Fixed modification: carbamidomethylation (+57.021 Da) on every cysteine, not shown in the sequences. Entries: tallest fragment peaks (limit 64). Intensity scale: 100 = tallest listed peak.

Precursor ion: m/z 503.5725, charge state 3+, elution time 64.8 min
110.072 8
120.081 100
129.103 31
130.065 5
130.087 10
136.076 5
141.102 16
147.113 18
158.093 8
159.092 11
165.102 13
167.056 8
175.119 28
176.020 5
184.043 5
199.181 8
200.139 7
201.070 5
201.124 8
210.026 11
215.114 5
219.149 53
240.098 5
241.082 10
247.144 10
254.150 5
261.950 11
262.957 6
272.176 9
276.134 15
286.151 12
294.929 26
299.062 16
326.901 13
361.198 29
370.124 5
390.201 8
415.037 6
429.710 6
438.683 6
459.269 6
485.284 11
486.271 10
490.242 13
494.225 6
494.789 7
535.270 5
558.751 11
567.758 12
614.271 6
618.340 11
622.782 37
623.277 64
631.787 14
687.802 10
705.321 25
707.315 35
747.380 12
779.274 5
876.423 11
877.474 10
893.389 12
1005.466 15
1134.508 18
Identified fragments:
mz,ion
120.081,F immonium
623.277,y9-NH3²⁺
219.149,a2
622.782,y9-H2O²⁺
361.198,y2
175.119,y1
705.321,y10²⁺
1134.508,y8
276.134,int(FQ)
1005.466,y7
631.787,y9²⁺
490.242,y3
747.380,y5
567.758,y8²⁺
159.092,W immonium
558.751,y8-H2O²⁺
876.423,y6
618.340,y4
247.144,b2
158.093,y1-NH3
429.710,y6-H2O²⁺
Proposed peptide: VFQEEEEKEWR (near certain, 99%)
Modified residues: none; Molecular formula: C67H97N17O23; Monoisotopic mass: 1507.6943 Da; Explained intensity: 54%; Bond coverage: 10 of 10; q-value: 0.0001; Protein's organism: Homo sapiens

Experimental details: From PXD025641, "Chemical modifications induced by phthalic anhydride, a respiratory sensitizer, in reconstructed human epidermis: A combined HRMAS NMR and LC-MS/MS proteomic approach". The sample under study is from Homo sapiens. The study examines how the respiratory sensitizer phthalic anhydride chemically modifies proteins in a reconstructed human epidermis model. Epidermis samples topically exposed to 13C-labelled phthalic anhydride were analysed by shotgun proteomics to find haptenated residues, alongside a control sample. The digest was prepared with trypsin. The peptides were measured on Q Exactive HF.